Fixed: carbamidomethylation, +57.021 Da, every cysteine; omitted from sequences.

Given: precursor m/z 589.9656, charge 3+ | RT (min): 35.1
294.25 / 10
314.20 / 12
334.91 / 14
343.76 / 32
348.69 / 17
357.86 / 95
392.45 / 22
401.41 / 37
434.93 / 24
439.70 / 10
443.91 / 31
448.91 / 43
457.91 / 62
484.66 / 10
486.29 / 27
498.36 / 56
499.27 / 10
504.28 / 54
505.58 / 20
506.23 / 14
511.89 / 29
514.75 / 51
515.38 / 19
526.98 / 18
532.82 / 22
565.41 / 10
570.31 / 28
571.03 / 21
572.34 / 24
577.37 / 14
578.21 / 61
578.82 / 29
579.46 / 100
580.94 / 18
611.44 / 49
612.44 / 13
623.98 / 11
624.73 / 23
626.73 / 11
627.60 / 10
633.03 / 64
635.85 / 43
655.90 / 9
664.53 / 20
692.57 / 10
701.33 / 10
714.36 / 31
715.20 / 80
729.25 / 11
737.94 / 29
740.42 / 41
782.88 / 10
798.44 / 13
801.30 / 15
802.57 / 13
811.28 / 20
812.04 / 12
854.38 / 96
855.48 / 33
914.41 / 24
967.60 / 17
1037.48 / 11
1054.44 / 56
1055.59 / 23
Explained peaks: y2 = 294.25; b10^3 = 343.76; b7^2 = 357.86; b8-H2O^2 = 392.45; b8^2 = 401.41; b9-H2O^2 = 448.91; b9^2 = 457.91; y8^2 = 484.66; y4 = 498.36; y4 isotope = 499.27; b5 = 504.28; b10^2 = 514.75; y14^3 = 532.82; b11^2 = 579.46; y5 = 611.44; y5 isotope = 612.44; y11^2 = 633.03; b12^2 = 635.85; b13^2 = 664.53; y12^2 = 701.33; b7 = 714.36; b14^2 = 737.94; y6 = 740.42; y14^2 = 798.44; b8 = 801.30; b15-H2O^2 = 802.57; b15^2 = 811.28; y7 = 854.38; y7 isotope = 855.48; b9 = 914.41; y8 = 967.60; y9 = 1054.44; y9 isotope = 1055.59
Rank 1: GDGHHPLSINELGFFK
Posterior probability: 0.99
Molecular formula: C81H118N22O23
Monoisotopic mass: 1766.8740 Da
Matched intensity: 65%
Bond coverage: 12 of 15
Observed mass: 1766.875 Da

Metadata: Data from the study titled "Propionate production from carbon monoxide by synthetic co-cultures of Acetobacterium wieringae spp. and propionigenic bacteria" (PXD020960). Organisms in this study: Acetobacterium wieringae and Anaerotignum neopropionicum DSM 3847. Experimental condition: strain: Acetobacterium wieringae strain JM + Anaerotignum neopropionicum DSM 3847; material: cell pellet; treatment: carbon monoxide with 20 mM acetate; medium: basal medium with 1 mM formate, 0.1 g/L yeast extract, 20 mM acetate, CO/N2/CO2 (50:30:20) headspace; time: day 4; extract: SDS lysate, in-gel trypsin digest; fraction: gel slice 2. The protein sample was treated with trypsin for digestion. Acquisition: CID on LTQ Orbitrap. The fragment scans are low resolution (about ±0.5 m/z).